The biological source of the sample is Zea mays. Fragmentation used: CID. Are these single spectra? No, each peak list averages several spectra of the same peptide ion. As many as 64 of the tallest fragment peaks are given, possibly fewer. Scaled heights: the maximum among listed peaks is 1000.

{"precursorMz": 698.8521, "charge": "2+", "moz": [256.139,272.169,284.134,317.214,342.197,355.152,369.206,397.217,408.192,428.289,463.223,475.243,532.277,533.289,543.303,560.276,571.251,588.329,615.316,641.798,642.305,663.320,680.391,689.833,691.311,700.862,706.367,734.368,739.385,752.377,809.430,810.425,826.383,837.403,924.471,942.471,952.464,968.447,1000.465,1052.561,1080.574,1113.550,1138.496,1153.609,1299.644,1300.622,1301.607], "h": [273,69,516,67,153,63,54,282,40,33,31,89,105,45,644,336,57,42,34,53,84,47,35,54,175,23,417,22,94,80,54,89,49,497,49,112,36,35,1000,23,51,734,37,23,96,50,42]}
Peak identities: 317.214 = y3 +GLK, 543.303 = y5 +PE, 706.367 = y6 +Y, 837.403 = y7 +M, 1000.465 = y8 +Y, 1113.550 = y9 +I, 284.134 = b2 +PW, 397.217 = b3 +I, 560.276 = b4 +Y, 691.311 = b5 +M, 641.798 = y10-NH3++, 256.139 = a2, 532.277 = a4, 663.320 = a5, 689.833 = p-H2O++, 408.192 = IYM internal, 463.223 = WIY internal, 571.251 = IYMY internal, 533.289 = a4 iso1
Proposed sequence: PWIYMYPEGLK
Reliability: secure, 99%
Chemical formula: C69H97N13O16S | Theoretical neutral mass: 1395.6897 Da | Intensity explained: 77% | Bonds covered: 6 of 10 | Source protein: 4-hydroxy-7-methoxy-3-oxo-3,4-dihydro-2H-1,4-benzoxazin-2-yl glucoside beta-D-glucosidase 1, chloroplastic (GLU1, P49235) | Protein's organism: Zea mays | Residues the ladder does not order: P1-W2, P7-E8, G9-K11